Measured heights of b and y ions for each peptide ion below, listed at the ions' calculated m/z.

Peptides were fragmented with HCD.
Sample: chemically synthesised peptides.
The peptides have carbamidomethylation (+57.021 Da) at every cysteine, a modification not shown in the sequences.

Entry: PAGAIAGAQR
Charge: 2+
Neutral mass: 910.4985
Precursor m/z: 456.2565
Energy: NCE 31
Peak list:
169.097;46.4 b2, 175.119;52.1 y1, 226.119;28.1 b3, 297.156;39.0 b4, 431.236;30.2 y4
481.277;2.5 b6, 502.273;51.7 y5, 538.298;8.7 b7, 615.357;33.7 y6, 686.394;15.3 y7
743.416;100.0 y8, 814.453;67.1 y9
//

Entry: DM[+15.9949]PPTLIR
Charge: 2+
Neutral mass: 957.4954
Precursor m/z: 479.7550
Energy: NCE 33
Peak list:
175.119;21.6 y1, 263.070;13.5 b2, 288.203;3.8 y2, 300.197;13.0 y5^2, 348.724;40.6 y6^2
401.287;2.0 y3, 502.335;6.1 y4, 599.388;41.5 y5, 696.440;100.0 y6
//

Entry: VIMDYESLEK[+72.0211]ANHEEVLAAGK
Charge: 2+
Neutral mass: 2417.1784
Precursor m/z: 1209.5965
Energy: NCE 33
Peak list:
147.113;47.1 y1, 204.134;49.7 y2, 213.160;100.0 b2, 275.171;83.1 y3, 346.208;73.8 y4
459.227;45.4 b4, 459.293;35.7 y5, 558.361;23.4 y6, 622.291;21.8 b5, 953.505;31.3 y9
1067.548;22.8 y10, 1138.585;29.3 y11, 1467.744;29.9 y13, 1667.860;27.6 y15, 1860.832;26.5 b15
//

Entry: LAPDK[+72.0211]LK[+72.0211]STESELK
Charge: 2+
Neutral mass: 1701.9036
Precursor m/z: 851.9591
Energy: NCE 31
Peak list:
147.113;19.7 y1, 185.128;16.5 b2, 260.197;23.4 y2, 282.181;0.4 b3, 389.239;5.8 y3
397.208;0.2 b4, 476.271;12.3 y4, 553.801;0.8 y9^2, 597.324;6.5 b5, 605.314;6.7 y5
614.327;1.4 b10^2, 653.859;3.5 y10^2, 706.362;10.0 y6, 710.408;3.1 b6, 711.372;1.4 y11^2
759.898;100.0 y12^2, 778.906;0.3 b13^2, 793.394;45.1 y7, 795.417;13.3 y13^2, 910.524;1.5 b7
993.510;49.4 y8, 997.556;2.5 b8, 1098.604;0.3 b9, 1106.594;20.0 y9, 1227.647;0.4 b10
1306.710;8.3 y10, 1314.679;0.8 b11, 1421.737;9.2 y11, 1443.721;0.3 b12, 1518.790;10.0 y12
//

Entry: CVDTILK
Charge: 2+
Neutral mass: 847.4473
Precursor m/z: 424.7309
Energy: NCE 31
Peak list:
147.113;85.2 y1, 260.106;12.5 b2, 260.197;37.2 y2, 373.281;5.1 y3, 375.133;6.9 b3
474.329;15.6 y4, 476.181;6.8 b4, 589.265;2.2 b5, 589.356;100.0 y5, 688.424;9.2 y6
702.349;5.3 b6
//

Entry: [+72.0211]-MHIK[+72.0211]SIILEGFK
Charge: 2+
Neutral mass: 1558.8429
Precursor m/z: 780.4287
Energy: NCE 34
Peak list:
147.113;20.2 y1, 294.181;9.2 y2, 341.128;100.0 b2, 351.203;26.1 y3, 454.212;23.1 b3
480.245;15.9 y4, 484.268;1.7 b7^2, 593.329;20.5 y5, 654.328;19.3 b4, 678.898;19.0 y11^2
706.413;12.1 y6, 741.360;13.8 b5, 819.497;5.4 y7, 854.444;8.2 b6, 906.529;21.4 y8
967.528;16.1 b7, 1080.612;2.8 b8, 1106.646;34.6 y9, 1209.655;3.1 b9, 1219.730;19.4 y10
1356.789;2.0 y11
//